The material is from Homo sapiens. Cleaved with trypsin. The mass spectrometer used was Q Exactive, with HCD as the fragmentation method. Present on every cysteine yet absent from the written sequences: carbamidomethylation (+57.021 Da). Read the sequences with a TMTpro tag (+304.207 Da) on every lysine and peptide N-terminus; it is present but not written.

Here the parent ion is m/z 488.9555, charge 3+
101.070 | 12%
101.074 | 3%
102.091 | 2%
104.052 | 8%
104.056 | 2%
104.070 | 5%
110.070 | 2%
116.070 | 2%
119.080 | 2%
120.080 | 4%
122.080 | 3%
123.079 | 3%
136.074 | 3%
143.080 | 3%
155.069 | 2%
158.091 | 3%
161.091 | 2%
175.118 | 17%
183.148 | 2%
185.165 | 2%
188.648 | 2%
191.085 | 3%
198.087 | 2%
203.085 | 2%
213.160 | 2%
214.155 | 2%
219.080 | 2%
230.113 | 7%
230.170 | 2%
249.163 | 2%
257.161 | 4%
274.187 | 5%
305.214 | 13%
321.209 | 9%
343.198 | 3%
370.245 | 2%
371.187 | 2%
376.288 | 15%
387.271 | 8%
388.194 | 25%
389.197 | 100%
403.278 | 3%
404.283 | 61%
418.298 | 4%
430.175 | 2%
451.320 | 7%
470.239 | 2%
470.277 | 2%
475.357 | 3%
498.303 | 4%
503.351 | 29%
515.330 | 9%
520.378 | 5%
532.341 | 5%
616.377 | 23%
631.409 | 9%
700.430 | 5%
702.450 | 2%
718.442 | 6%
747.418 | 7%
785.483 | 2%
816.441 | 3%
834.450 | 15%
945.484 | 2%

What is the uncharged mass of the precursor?
Mass (neutral) 1463.845 Da, computed as (m/z − 1.00728) × 3.

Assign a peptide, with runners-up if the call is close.
VVQSMTQLVR, probability 99%

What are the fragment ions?
imm. Q: 101.070
imm. M: 104.052
y1-NH3: 158.091
y1: 175.118
LV-CO internal: 185.165
SM-CO internal: 191.085
LV internal: 213.160
SM internal: 219.080
TQ internal: 230.113
y2-NH3: 257.161
y2: 274.187
tag ion: 305.214
TQL internal: 343.198
y3-NH3: 370.245
a1: 376.288
y3: 387.271
b1: 404.283
a2: 475.357
y4-NH3: 498.303
b2: 503.351
y4: 515.330
y5: 616.377
b3: 631.409
b4-H2O: 700.430
b4: 718.442
y6: 747.418
y7-H2O: 816.441
y7: 834.450
y8-NH3: 945.484